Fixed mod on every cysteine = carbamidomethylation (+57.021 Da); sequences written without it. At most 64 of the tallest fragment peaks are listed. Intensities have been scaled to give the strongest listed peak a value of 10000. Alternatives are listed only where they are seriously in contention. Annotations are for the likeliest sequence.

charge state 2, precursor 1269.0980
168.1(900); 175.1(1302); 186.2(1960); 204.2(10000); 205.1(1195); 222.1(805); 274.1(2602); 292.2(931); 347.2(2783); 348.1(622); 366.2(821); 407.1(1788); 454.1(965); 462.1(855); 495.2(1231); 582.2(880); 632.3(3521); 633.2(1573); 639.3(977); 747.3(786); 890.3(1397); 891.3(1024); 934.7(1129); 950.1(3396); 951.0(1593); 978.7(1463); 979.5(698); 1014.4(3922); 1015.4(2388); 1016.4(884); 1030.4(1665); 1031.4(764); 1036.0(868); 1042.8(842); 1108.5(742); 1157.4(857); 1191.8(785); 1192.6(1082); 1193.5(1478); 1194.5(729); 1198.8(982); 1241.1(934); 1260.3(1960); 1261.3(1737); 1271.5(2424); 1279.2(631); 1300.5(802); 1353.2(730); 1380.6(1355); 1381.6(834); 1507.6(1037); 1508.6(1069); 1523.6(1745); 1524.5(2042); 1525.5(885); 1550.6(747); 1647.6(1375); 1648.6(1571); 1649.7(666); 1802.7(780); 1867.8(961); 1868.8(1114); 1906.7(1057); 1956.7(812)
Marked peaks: 175.1 -> y1 | 347.2 -> y3 | 462.1 -> y4 | 632.3 -> y6 | 747.3 -> y7 | 1014.4 -> y10 | 1380.6 -> y14 | 1550.6 -> y16 | 1647.6 -> y17 | 950.1 -> y20^2+ | 978.7 -> y21^2+ | 1042.8 -> y22^2+ | 1191.8 -> y25^2+ | 454.1 -> b5 | 582.2 -> b6 | 639.3 -> b7 | 890.3 -> b10 | 1157.4 -> b13 | 1523.6 -> b17 | 1260.3 -> precursor-H2O^2+ | 633.2 -> y6 M+1 | 891.3 -> b10 M+1 | 1015.4 -> y10 M+1 | 1381.6 -> y14 M+1 | 1524.5 -> b17 M+1 | 1648.6 -> y17 M+1
ID: GPP[Oxidation]GEQGPPGPP[Oxidation]GPP[Oxidation]GVPGIDGIDGDR
Est. probability: 30%
Could also be: GPP[Oxidation]GEQGPPGPP[Oxidation]GPPGVP[Oxidation]GIDGIDGDR, probability 5%
Observed mass: 2536.181 Da

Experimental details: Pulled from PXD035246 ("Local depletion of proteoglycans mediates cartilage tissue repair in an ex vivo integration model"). The sample was sourced from Sus scrofa domesticus. The sample: material: articular cartilage explant; medium: SILAC DMEM with 10% dialyzed FBS, heavy arginine and lysine. Proteolysis was carried out with trypsin. Which instrument and fragmentation? Orbitrap Fusion Lumos and HCD. The fragment scans are low resolution (about ±0.5 m/z).